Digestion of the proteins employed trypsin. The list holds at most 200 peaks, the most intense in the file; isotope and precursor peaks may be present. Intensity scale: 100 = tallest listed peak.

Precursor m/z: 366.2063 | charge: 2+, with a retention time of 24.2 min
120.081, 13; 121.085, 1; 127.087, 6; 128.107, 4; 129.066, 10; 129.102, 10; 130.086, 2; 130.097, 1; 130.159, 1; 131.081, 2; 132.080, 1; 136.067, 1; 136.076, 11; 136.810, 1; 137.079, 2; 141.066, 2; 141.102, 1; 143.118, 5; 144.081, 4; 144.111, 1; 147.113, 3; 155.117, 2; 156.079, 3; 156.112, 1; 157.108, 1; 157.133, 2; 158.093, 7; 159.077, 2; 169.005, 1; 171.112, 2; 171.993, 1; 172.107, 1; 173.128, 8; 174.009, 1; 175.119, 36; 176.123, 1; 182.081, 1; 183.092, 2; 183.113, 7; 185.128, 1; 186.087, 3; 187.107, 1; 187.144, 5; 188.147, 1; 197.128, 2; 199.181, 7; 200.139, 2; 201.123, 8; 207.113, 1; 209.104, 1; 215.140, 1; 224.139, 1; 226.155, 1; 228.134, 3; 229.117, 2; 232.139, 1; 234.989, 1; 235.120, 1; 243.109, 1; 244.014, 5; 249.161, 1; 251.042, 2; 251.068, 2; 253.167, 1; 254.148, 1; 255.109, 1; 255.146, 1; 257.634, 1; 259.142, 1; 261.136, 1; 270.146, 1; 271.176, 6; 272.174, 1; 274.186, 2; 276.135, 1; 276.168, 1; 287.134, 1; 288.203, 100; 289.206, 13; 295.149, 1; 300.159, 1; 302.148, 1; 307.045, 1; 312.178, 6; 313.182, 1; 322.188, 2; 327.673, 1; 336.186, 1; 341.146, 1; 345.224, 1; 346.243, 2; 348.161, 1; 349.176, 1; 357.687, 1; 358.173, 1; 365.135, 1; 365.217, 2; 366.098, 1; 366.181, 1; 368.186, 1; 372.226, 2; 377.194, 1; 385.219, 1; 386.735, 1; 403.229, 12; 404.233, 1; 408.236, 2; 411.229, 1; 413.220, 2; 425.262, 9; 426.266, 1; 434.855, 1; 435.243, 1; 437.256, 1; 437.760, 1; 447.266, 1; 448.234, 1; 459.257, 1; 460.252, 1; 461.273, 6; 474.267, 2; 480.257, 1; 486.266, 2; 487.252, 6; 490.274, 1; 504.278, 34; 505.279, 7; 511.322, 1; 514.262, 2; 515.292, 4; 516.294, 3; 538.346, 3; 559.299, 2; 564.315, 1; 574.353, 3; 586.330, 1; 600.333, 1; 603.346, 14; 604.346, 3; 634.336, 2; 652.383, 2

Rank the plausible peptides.
GAVTDIR 0.95

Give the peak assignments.
175.119 → y1
288.203 → y2
403.229 → y3
504.278 → y4
603.346 → y5
129.066 → b2
228.134 → b3
157.108 → y1-H2O
158.093 → y1-NH3
271.176 → y2-NH3
385.219 → y3-H2O
486.266 → y4-H2O
487.252 → y4-NH3
200.139 → a3
143.118 → int. AV-CO
171.112 → int. AV
173.128 → int. VT-CO
183.113 → int. VT-H2O
201.123 → int. VT
229.117 → int. DI
176.123 → y1 M+1
289.206 → y2 M+1
404.233 → y3 M+1
505.279 → y4 M+1
604.346 → y5 M+1

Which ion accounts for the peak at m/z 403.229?
Assignment for m/z 403.229: y3, i.e. the last 3 residues (DIR), charge 1+.

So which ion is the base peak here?
mz=288.203; ion=y2; description=the last 2 residues (IR), charge 1+